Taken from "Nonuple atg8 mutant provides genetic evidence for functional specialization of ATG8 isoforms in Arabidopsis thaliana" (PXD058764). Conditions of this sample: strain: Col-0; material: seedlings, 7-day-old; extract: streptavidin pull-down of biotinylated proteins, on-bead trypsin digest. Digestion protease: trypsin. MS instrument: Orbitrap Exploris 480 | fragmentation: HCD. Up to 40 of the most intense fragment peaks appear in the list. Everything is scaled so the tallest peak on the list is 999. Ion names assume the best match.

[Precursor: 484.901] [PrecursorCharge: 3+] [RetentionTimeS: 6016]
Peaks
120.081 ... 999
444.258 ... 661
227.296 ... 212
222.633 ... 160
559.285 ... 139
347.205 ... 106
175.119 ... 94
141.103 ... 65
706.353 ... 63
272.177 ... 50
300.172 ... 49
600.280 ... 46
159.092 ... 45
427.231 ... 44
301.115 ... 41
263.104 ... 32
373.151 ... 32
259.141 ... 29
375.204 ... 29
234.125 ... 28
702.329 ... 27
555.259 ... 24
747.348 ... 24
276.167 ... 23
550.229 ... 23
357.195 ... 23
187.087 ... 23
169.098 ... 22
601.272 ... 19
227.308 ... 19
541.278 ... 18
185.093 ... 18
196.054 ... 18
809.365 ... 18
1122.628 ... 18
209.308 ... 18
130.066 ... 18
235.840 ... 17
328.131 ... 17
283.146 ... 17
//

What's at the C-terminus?
R, that is, arginine.

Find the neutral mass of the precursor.
Taking the proton mass 1.00728 off the m/z and then multiplying by 3 gives 1451.681 Da.

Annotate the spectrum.
175.119 y1 +R; 276.167 y2 +T; 347.205 y3 +A; 444.258 y4 +P; 222.633 y4^2; 559.285 y5 +D; 706.353 y6 +F; 300.172 b2 +LW; 357.195 b3 +G; 600.280 b5 +EN; 747.348 b6 +F; 259.141 y2-NH3; 427.231 y4-NH3; 541.278 y5-H2O; 272.177 a2; 141.103 PA-CO internal; 169.098 PA internal; 263.104 FD internal; 301.115 GEN internal; 373.151 WGE internal; 120.081 F immonium; 159.092 W immonium

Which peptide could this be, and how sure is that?
LWGENFFDPATR
Estimated confidence: near certain
Could also be: -